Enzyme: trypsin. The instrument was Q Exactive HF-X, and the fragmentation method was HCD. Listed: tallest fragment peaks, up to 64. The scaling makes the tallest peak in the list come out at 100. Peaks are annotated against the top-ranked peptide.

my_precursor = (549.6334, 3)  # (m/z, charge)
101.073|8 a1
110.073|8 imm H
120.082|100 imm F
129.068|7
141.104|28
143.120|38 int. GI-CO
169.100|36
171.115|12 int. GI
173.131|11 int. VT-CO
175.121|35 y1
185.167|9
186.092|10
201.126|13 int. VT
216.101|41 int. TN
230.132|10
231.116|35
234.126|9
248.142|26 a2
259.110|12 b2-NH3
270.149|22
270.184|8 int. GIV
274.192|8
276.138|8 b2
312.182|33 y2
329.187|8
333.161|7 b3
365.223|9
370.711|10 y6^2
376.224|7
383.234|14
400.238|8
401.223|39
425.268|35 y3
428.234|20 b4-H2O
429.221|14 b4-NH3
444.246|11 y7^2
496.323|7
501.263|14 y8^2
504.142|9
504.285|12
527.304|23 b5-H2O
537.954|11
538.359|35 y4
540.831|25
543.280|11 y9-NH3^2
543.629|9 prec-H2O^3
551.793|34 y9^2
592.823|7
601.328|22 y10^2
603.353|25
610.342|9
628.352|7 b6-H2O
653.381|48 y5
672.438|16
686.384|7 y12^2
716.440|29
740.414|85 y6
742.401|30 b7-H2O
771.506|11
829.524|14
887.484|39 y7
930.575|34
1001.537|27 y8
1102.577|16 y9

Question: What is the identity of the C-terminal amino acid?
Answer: R (arginine).

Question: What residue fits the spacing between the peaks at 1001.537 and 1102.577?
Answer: Subtraction gives 101.040, which matches the residue mass of threonine (T) (101.048).

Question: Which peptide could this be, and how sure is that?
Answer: QFGIVTNFSDLLHR - 0.99

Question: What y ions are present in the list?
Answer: y1, y2, y3, y4, y5, y6, y7, y8, y9, y10 and y12.

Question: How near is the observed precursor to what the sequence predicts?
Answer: Since the calculated m/z is 549.6265, the error works out to +12.6 ppm.

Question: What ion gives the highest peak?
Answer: The peak at m/z 120.082 comes from imm F, that is, the immonium ion of phenylalanine.